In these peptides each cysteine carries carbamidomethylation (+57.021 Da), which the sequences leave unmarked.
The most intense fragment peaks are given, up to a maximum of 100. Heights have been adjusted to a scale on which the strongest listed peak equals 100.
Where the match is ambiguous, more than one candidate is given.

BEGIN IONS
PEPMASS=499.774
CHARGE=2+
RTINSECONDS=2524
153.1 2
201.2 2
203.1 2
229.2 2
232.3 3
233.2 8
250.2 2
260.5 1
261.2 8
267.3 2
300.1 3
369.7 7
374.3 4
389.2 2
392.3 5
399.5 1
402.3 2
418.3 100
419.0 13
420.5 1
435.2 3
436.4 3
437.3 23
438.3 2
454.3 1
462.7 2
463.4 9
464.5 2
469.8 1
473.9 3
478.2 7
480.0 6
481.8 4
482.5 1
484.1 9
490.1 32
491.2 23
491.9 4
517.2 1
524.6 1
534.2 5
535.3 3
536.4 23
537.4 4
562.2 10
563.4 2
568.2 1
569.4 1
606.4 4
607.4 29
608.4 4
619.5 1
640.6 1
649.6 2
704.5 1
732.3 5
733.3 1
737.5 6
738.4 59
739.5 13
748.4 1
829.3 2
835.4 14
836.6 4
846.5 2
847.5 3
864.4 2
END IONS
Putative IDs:
1. YPMAVGLNK(+6) | near certain, 99%
Monoisotopic mass: 997.5362 Da
Intensity explained: 66%
Cleavages seen: 6 of 8
Matched peaks:
418.3  y(8)^2+
738.4  y(7)
607.4  y(6)
437.3  y(4)
536.4  y(5)
835.4  y(8)
739.5  y(7) 13C
562.2  b(5)
463.4  b(4)
261.2  b(2)
233.2  a(2)
369.7  y(7)^2+
392.3  b(3)
732.3  b(7)
374.3  b(3)-H2O
537.4  y(5) 13C
608.4  y(6) 13C
836.6  y(8) 13C
435.2  a(4)
438.3  y(4) 13C
267.3  y(2)
464.5  b(4) 13C
733.3  b(7) 13C

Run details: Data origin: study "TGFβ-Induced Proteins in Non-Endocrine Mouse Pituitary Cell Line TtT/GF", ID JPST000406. In terms of species, the sample is from Mus musculus. Enzyme used for proteolysis: trypsin. The peptides were measured on LTQ Orbitrap. Fragment masses are of low resolution, good to about 0.5 m/z.